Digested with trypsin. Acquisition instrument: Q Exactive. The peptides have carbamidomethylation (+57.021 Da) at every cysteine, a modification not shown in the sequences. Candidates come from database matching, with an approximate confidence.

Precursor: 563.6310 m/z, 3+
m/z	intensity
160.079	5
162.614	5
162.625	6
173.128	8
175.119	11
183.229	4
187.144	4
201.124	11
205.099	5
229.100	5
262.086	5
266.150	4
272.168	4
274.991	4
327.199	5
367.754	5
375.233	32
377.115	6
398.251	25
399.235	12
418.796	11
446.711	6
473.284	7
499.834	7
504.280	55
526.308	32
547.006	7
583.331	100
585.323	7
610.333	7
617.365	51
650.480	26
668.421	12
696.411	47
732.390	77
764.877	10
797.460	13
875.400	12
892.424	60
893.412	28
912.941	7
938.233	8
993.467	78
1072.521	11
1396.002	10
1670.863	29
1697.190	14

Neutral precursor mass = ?
1687.871 Da, i.e. (m/z − 1.00728) × 3.

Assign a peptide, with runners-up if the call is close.
RQIQGLTCDLESLR
Conf.: confident

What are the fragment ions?
175.12 -> y1+; 375.23 -> y3+; 504.28 -> y4+; 617.37 -> y5+; 732.39 -> y6+; 892.42 -> y7+; 446.71 -> y7++; 993.47 -> y8+; 398.25 -> b3+; 526.31 -> b4+; 583.33 -> b5+; 696.41 -> b6+; 797.46 -> b7+; 399.24 -> b7++; 1072.52 -> b9+; 875.40 -> y7-NH3+; 668.42 -> a6+; 173.13 -> int. SL-CO; 201.12 -> int. SL; 262.09 -> int. TC; 377.12 -> int. TCD

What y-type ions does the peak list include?
y1, y3, y4, y5, y6, y7 and y8.

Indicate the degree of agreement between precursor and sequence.
Referenced to the computed m/z of 563.6298, the error is +2.1 ppm.

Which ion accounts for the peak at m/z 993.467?
That peak, m/z 993.467, is y8+: the last 8 residues (TCDLESLR), charge 1+.